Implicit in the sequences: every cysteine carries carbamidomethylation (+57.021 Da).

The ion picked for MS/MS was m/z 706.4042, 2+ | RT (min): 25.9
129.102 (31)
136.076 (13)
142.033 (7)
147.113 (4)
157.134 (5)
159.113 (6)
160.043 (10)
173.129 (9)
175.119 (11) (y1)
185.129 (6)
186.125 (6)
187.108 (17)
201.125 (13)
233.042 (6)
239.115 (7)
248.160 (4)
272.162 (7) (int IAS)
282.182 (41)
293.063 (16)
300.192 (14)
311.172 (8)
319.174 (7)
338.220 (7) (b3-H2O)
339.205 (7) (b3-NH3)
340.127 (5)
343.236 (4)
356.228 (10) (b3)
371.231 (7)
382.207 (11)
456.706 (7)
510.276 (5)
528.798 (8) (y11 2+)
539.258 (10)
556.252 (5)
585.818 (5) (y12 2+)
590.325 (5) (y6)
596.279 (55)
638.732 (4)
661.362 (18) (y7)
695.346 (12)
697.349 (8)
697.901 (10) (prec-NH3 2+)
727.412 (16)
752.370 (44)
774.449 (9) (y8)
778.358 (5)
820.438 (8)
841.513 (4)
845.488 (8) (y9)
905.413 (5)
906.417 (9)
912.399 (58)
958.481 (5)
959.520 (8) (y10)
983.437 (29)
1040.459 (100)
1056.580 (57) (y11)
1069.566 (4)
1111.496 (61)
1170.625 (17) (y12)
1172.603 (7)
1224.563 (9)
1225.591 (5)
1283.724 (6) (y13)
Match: KLNPNAIASATVGR (confidence 99%)
Mods: none | Chemical formula: C60H106N20O19 | Calculated mass: 1410.7943 Da | Matched intensity: 21% | Bond coverage: 9 of 13 | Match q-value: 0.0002 | Neutral mass: 1410.794 Da | Order not fixed by the main ion series: S9-G13

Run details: The proteins underwent trypsin digestion. For these measurements the instrument was LTQ Orbitrap Elite and fragmentation was done by HCD.